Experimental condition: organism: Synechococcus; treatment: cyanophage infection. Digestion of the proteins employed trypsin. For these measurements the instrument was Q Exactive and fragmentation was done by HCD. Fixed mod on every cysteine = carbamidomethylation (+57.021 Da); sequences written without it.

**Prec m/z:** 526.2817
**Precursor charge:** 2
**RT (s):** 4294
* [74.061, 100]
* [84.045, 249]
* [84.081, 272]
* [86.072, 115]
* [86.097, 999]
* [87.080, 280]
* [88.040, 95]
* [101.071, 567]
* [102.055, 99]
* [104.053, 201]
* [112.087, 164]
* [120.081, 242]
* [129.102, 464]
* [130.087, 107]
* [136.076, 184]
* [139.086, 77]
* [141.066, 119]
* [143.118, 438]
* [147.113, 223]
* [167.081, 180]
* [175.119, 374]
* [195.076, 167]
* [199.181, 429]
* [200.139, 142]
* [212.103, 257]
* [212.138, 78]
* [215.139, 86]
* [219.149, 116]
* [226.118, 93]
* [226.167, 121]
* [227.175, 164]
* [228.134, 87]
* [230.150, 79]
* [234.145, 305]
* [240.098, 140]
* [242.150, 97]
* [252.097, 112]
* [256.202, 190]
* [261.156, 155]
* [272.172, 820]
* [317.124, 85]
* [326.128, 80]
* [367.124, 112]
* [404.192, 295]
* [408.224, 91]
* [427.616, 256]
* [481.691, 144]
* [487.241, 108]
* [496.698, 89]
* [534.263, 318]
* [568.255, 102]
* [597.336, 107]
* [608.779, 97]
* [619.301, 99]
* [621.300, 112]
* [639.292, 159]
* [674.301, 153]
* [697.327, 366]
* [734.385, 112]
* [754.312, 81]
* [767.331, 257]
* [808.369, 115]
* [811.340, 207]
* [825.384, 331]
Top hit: LLQYGSQSR
ID confidence: 0.98
PTMs: none; Formula: C45H74N14O15; Theoretical neutral mass: 1050.5458 Da; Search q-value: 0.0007
What each peak is: Imm-Q-NH3 84.045; Imm-L/I 86.097; Imm-Q 101.071; Imm-R-NH3 112.087; Imm-Y 136.076; y1+ 175.119; a2+ 199.181; b2+ 227.175; y7-H2O++ 404.192; y5+ 534.263; y6+ 697.327; y7+ 825.384